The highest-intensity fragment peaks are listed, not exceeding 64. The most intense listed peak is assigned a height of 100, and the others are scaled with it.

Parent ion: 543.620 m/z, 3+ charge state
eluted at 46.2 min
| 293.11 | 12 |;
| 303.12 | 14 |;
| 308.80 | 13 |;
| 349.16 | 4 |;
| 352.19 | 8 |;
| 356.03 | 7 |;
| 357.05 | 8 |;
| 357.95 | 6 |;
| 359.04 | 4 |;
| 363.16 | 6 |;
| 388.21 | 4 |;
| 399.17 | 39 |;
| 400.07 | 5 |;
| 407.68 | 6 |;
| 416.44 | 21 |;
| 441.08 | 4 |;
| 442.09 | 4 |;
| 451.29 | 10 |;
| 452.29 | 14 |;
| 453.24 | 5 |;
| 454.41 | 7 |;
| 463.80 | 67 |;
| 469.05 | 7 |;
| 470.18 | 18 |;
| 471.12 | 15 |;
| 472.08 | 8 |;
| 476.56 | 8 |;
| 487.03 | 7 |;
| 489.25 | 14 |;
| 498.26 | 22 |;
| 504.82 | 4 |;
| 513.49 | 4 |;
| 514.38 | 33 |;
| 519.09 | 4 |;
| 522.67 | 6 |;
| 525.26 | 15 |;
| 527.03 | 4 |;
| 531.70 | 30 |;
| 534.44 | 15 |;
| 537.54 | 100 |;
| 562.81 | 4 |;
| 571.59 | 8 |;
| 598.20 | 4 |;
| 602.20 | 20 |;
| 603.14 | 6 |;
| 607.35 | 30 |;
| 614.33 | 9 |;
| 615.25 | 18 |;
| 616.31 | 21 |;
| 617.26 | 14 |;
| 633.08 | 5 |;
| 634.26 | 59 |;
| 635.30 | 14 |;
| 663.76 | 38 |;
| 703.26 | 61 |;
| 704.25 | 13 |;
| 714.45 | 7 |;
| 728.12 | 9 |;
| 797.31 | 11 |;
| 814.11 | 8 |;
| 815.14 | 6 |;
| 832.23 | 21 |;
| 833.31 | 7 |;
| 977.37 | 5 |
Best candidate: [TMTpro]-TK[Succinyl]YETDAIQR (fairly confident)
PTMs: a TMTpro tag on the N-terminus and succinylation on K2
Calculated monoisotopic mass: 1627.8378 Da
Share of listed intensity explained: 65%
Cleavages seen: 8 of 9
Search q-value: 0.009
Neutral mass: 1627.838 Da
Residues the ladder does not order: T1-K2
Fragment matches: y2+ = 303.12 | y6++ = 352.19 | b3++ or y3-NH3+ = 399.17 | b4++ = 463.80 | y4-NH3+ = 470.18 | y8-H2O++ = 489.25 | y8++ = 498.26 | b5++ = 514.38 | precursor-H2O+++ = 537.54 | b6++ = 571.59 | y5+ = 602.20 | y5+ 13C = 603.14 | b7++ = 607.35 | b2-H2O+ = 616.31 | b2+ = 634.26 | b2+ 13C = 635.30 | b8++ = 663.76 | y6+ = 703.26 | y6+ 13C = 704.25 | b9++ = 728.12 | b3+ = 797.31 | y7+ = 832.23 | y7+ 13C = 833.31 | y8-H2O+ = 977.37

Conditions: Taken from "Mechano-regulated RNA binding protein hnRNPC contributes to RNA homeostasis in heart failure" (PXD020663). This sample is of Homo sapiens origin. Cleaved with trypsin. Peptides were fragmented with CID and the spectra were recorded on Orbitrap Fusion Lumos. Fragment m/z values are accurate only to about 0.5.